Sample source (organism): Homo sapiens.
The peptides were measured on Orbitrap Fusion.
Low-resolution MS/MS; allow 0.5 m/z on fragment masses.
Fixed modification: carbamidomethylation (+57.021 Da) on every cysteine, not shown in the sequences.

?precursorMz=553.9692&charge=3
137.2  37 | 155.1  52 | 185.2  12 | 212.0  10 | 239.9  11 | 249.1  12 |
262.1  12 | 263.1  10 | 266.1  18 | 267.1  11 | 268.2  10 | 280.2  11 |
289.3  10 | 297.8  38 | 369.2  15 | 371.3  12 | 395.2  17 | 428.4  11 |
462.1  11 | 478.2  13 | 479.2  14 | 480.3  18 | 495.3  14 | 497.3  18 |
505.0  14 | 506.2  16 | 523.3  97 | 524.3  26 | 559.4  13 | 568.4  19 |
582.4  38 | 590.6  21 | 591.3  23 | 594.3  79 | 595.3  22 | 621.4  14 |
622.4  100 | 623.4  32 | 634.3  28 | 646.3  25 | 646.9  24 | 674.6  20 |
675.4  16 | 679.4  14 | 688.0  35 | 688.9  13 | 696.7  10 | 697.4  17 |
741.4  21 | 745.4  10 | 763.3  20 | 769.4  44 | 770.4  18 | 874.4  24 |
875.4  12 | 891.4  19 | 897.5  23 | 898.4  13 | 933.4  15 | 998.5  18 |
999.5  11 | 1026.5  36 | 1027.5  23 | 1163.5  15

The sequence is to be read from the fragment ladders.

The precursor appears at m/z 553.9692 with charge 3+; its neutral mass is 1658.886 Da.

y series (read from the C-terminus; start 19.018, water plus a proton):
y ion 155.1: +136.1 = a gap, left open
y ion 268.2: +113.1 = L/I
y ion 369.2: +101.0 = T
y ion 497.3: +128.1 = K/Q
y ion 634.3: +137.0 = H
y ion 763.3: +129.0 = E
y ion 891.4: +128.1 = K/Q
Gap from the last y ion to MH+: 768.5 = a gap, left open

b ladder, starting at 1.007 for a proton, read from the N-terminus:
b ion 280.2: +279.2 = a gap, left open
b ion 523.3: +243.1 = a mass that would fit D + K/Q, or E + N, or G + W, or R + S
b ion 622.4: +99.1 = V
b ion 769.4: +147.0 = F
b ion 897.5: +128.1 = K/Q
b ion 1026.5: +129.0 = E
b ion 1163.5: +137.0 = H

These singly charged ions give only part of the sequence: {279.2}{243.1}VF(K/Q)EH(K/Q)TL{136.1}. L stands for leucine or isoleucine, which have the same mass.

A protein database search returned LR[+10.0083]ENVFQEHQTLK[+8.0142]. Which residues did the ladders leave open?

LR[+10.0083] weighs 279.193, for the gap of 279.2.
EN weighs 243.086, for the gap of 243.1.
K[+8.0142] weighs 136.109, for the gap of 136.1.
Its calculated mass is 1658.886 Da, and the precursor gives 1658.886.

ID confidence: very high
Fragment annotation:
- 155.1: y1
- 185.2: y3 2+
- 262.1: b2-H2O or b4 2+
- 268.2: y2
- 280.2: b2
- 297.8: y7 3+
- 369.2: y3
- 479.2: y4-H2O
- 495.3: a4
- 497.3: y4
- 506.2: b4-NH3
- 523.3: b4
- 524.3: b4 13C
- 582.4: b9 2+
- 594.3: a5
- 622.4: b5
- 623.4: b5 13C
- 634.3: y5
- 646.3: b10 2+
- 688.0: b11-H2O 2+
- 696.7: b11 2+
- 763.3: y6
- 769.4: b6
- 770.4: b6 13C
- 874.4: y7-NH3
- 875.4: y7-NH3 13C
- 891.4: y7
- 897.5: b7
- 898.4: b7 13C
- 1026.5: b8
- 1027.5: b8 13C
- 1163.5: b9